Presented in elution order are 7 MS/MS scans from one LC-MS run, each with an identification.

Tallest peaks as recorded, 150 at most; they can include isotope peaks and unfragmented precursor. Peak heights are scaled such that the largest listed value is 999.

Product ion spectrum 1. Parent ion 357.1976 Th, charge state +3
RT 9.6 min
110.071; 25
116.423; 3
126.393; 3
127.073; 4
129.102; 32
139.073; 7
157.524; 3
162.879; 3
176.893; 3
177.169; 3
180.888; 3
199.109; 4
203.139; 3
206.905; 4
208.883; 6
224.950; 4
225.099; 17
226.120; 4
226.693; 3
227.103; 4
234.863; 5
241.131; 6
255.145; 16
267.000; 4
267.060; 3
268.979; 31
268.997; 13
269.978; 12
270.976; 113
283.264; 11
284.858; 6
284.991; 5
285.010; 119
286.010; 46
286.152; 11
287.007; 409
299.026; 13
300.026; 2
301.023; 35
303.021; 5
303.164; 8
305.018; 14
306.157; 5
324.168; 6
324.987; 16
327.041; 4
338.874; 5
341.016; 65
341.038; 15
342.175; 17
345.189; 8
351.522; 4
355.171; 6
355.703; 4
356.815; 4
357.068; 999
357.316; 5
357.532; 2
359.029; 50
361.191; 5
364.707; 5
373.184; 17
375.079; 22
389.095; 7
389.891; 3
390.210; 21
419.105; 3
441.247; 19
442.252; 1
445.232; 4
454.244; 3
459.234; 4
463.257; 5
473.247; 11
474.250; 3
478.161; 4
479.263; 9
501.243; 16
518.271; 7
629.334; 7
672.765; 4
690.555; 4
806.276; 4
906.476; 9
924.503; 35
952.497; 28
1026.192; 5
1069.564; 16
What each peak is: y2 = 255.145, y3 = 342.175, y4 = 441.247, b2 = 286.152, b3 = 373.184, b4 = 501.243, b5 = 629.334, b6++ = 364.707, b8 = 952.497, y3-H2O = 324.168, b3-H2O = 355.171, a3 = 345.189, a4 = 473.247, a8 = 924.503, p-NH3+++ = 351.522, Imm-H = 110.071, y4 M+1 = 442.252, a4 M+1 = 474.250
Candidates, best first:
* RESQKVSHV 90%

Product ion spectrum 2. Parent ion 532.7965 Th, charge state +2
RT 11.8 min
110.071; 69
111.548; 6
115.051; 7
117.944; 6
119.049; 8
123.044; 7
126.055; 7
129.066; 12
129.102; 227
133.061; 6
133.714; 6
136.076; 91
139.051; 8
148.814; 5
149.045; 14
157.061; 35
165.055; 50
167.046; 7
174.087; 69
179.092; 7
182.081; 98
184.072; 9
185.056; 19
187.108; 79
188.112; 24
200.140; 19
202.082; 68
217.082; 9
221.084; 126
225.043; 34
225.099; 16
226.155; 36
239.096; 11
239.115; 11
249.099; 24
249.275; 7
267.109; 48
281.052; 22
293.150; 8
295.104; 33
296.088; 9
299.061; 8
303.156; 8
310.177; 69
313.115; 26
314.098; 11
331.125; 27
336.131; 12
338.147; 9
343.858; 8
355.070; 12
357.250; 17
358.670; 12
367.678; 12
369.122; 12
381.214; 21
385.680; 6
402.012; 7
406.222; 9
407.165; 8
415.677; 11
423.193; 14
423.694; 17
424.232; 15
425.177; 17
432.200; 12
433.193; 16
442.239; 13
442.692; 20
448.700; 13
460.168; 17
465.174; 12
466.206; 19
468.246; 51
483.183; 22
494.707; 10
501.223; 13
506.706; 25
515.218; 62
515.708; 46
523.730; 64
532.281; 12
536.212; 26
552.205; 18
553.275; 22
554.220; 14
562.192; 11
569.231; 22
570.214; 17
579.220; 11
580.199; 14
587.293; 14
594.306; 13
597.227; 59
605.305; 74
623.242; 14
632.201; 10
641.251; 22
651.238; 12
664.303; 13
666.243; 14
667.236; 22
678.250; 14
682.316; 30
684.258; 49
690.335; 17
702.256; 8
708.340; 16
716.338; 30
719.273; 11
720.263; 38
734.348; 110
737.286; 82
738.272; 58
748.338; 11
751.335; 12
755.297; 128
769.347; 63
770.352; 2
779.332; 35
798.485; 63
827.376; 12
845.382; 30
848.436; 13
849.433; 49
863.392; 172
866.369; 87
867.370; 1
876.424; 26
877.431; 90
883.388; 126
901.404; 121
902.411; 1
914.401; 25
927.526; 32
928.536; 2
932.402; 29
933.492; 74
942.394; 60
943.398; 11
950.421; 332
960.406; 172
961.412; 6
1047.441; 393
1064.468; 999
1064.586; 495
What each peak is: y3 = 357.250, y7 = 798.485, y8 = 927.526, b2 = 267.109, b3 = 338.147, b4 = 466.206, b5 = 594.306, b6 = 708.340, b8 = 933.492, b2-H2O = 249.099, b6-H2O = 690.335, a2 = 239.115, p = 1064.586, Imm-H = 110.071, y8 M+1 = 928.536
Candidates, best first:
* HEAQKNPKI 90%

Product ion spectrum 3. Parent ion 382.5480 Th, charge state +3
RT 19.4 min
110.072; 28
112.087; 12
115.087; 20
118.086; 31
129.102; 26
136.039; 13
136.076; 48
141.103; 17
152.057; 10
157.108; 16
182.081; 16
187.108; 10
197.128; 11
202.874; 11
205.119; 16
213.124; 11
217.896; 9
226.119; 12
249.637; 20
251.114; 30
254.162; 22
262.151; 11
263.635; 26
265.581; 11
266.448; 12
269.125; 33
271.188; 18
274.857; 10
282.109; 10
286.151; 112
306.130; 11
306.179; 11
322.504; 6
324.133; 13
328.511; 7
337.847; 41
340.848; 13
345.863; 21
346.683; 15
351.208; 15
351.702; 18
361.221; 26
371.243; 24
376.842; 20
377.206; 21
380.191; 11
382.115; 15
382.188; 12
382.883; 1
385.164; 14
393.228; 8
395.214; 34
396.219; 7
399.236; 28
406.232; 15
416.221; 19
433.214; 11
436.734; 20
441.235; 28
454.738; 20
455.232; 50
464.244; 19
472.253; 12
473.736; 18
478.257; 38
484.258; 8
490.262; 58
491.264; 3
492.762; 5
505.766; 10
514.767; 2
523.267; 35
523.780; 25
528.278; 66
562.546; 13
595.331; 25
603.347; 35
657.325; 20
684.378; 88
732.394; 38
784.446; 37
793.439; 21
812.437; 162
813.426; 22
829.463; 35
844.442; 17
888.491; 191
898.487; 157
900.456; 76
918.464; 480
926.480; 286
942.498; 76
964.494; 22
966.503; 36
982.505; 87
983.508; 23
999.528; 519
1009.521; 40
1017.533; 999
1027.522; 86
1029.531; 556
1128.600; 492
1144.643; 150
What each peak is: y1 = 118.086, y2 = 205.119, y3 = 361.221, y4 = 490.262, y5 = 603.347, y6 = 732.394, y7 = 888.491, y8 = 1017.533, y2-H2O = 187.108, y4-H2O = 472.253, y8-H2O = 999.528, b4-NH3++ = 263.635, int. REL = 399.236, int. EREL = 528.278, Imm-R-NH3 = 112.087, y4 M+1 = 491.264
Candidates, best first:
* KERELERSV 99%

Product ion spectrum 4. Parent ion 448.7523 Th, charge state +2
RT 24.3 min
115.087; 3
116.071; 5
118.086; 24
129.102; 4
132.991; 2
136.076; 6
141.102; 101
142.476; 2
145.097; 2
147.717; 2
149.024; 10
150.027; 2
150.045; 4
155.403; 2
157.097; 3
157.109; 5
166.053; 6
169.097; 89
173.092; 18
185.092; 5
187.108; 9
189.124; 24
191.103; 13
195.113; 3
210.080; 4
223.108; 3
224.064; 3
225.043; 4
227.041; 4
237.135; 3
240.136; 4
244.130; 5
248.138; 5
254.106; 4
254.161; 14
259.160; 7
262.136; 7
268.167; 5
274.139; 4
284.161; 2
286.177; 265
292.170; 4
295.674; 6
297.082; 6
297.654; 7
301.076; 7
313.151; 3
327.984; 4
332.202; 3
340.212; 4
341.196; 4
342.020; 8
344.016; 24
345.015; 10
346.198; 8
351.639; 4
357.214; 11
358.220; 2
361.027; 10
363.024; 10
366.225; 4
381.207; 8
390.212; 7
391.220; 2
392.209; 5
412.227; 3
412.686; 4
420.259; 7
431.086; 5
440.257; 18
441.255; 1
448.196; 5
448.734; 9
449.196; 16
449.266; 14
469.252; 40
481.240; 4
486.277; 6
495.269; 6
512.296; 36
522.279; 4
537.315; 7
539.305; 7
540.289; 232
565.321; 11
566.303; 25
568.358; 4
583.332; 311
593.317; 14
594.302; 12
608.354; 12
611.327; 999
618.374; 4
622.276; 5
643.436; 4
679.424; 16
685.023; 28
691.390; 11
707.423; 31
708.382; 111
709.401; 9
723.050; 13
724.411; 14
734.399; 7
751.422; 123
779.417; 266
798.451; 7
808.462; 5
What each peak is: y1 = 118.086, y2 = 189.124, y3 = 286.177, y4 = 357.214, b2 = 254.161, b3 = 341.196, b4 = 469.252, b5 = 540.289, b6 = 611.327, b7 = 708.382, b8 = 779.417, b8++ = 390.212, y3-H2O = 268.167, b2-NH3 = 237.135, b5-H2O = 522.279, b5-NH3++ = 262.136, b6-H2O = 593.317, b6-NH3 = 594.302, b6-NH3++ = 297.654, b8-H2O++ = 381.207, a4 = 441.255, a5 = 512.296, a6 = 583.332, a8 = 751.422, int. AP-CO = 141.102, int. PS-CO = 157.097, int. AP = 169.097, int. PS = 185.092, int. AAP = 240.136, int. PSQ = 313.151, y4 M+1 = 358.220
Candidates, best first:
* RPSQAAPAV 99%

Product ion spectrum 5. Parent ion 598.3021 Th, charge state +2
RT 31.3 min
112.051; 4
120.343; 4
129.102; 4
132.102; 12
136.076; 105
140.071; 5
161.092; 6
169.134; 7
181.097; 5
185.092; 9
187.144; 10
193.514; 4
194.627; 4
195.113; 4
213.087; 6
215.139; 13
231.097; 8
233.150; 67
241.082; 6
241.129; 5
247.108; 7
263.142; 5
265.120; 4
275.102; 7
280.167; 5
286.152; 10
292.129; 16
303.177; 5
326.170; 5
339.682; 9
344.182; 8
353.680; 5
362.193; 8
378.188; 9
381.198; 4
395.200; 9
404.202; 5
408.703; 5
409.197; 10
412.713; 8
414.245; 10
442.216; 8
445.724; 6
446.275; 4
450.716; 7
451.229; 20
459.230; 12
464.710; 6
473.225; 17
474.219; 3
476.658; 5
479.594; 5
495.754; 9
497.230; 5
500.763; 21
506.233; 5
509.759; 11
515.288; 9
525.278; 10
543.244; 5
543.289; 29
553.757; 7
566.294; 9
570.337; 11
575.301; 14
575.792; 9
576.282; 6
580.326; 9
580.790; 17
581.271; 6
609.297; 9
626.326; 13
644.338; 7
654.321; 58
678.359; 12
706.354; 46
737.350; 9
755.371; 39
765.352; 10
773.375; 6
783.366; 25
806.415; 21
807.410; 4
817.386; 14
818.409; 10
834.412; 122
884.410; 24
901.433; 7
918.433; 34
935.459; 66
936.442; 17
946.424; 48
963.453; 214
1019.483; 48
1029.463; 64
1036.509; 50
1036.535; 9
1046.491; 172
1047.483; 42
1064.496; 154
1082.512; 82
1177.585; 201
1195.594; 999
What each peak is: y1 = 132.102, y2 = 233.150, y3 = 362.193, b2 = 286.152, b3 = 414.245, b4 = 543.289, b5 = 706.354, b5++ = 353.680, b6 = 834.412, b7 = 963.453, b8 = 1064.496, y2-H2O = 215.139, y3-H2O = 344.182, y4-NH3 = 473.225, b4-H2O = 525.278, b4-H2O++ = 263.142, b6-NH3 = 817.386, b6-H2O++ = 408.703, b6-NH3++ = 409.197, b7-NH3 = 946.424, b8-H2O = 1046.491, a5 = 678.359, a6 = 806.415, a7 = 935.459, a8 = 1036.509, p = 1195.594, Imm-Y = 136.076
Candidates, best first:
* REKEYQETI 99%

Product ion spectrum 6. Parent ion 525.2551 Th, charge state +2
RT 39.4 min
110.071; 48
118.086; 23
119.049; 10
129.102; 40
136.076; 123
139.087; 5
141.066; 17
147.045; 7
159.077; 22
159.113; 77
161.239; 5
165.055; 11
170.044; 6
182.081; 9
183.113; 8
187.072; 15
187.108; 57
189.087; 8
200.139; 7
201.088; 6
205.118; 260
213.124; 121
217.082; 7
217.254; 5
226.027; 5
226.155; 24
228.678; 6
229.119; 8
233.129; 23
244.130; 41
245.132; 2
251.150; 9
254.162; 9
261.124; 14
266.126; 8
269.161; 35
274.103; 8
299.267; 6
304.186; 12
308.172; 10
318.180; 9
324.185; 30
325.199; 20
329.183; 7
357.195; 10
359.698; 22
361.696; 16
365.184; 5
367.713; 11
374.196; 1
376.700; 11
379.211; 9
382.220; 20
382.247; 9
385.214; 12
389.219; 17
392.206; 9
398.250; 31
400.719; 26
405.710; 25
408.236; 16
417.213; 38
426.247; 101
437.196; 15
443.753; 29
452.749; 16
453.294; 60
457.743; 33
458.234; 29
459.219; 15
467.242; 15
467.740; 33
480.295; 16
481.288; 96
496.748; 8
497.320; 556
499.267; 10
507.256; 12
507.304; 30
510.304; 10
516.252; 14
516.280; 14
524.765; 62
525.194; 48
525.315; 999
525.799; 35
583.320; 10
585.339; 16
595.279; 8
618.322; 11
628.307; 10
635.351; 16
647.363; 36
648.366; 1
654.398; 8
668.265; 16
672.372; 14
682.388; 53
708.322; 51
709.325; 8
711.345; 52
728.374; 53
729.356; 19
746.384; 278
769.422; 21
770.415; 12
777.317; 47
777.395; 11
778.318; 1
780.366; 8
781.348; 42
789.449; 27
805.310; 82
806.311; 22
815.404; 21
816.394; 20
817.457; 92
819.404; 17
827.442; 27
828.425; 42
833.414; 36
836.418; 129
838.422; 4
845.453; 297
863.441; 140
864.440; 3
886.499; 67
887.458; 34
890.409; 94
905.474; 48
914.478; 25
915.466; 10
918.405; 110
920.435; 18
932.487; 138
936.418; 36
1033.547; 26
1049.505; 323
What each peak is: y2 = 269.161, y3 = 382.247, y4 = 510.304, y5 = 647.363, y5++ = 324.185, y7 = 863.441, y8++ = 496.748, b2 = 187.072, b3 = 274.103, b6 = 668.265, b7 = 781.348, b8 = 918.405, y2-H2O = 251.150, a2 = 159.077, a8 = 890.409, p-H2O++ = 516.252, p = 1049.505, Imm-H = 110.071, y5 M+1 = 648.366, y7 M+1 = 864.440
Candidates, best first:
* GESEHQLHL 90%
Probable co-eluting peptide: YPKQTQVSV (2+, m/z 525.29): y1 = 118.086, y2 = 205.118, b2 = 261.124, y3 = 304.186, b3 = 389.219, b5 = 618.322, b6 = 746.384, y7 = 789.449, b7 = 845.453, y8 = 886.499, b8 = 932.487

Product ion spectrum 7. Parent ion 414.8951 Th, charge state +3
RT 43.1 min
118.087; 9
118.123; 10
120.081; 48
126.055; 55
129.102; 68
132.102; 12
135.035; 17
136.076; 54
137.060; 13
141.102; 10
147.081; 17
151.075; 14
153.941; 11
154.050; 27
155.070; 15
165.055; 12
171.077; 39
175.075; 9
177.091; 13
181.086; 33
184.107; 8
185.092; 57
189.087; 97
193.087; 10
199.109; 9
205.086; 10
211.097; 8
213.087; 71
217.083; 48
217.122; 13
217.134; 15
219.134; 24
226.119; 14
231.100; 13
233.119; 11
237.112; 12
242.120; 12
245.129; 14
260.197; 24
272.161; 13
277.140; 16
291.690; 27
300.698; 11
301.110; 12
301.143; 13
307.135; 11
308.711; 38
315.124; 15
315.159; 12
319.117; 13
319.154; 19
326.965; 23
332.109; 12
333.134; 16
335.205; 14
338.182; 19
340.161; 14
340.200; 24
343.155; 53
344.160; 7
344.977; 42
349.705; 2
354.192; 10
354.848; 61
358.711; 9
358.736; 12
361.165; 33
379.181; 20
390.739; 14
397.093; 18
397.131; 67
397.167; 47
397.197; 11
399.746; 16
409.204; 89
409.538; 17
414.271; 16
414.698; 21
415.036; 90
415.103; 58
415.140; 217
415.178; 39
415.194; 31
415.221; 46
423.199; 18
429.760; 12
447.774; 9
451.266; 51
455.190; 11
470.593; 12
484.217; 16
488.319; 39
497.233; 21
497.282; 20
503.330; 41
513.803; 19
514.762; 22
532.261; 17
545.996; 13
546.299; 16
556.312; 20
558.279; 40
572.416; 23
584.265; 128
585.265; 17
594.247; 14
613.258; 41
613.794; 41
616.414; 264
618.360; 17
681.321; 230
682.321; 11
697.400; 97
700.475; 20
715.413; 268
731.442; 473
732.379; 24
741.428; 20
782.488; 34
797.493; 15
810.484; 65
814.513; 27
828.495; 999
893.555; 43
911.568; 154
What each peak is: y1 = 132.102, y2 = 260.197, y5 = 572.416, y6 = 700.475, y7 = 814.513, y8 = 911.568, y9++ = 513.803, b2 = 217.083, b3 = 332.109, y7-NH3 = 797.493, y8-NH3++ = 447.774, a2 = 189.087
Candidates, best first:
* SEDPNQAKLKI 90%

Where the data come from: Source species: Homo sapiens. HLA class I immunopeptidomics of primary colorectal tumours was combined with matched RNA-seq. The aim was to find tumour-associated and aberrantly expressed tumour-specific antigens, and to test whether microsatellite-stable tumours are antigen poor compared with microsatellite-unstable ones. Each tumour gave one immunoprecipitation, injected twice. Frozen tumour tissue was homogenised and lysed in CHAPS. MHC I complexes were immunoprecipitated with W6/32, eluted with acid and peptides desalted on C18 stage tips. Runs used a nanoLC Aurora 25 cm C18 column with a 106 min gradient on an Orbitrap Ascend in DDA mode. The sample: material: primary tumor tissue (large intestine); clinical group: mucinous adenocarcinoma; extract: HLA class I peptides (W6/32 immunoprecipitation). Protease treatment was omitted before the peptides were measured. Instrument used: Orbitrap Ascend.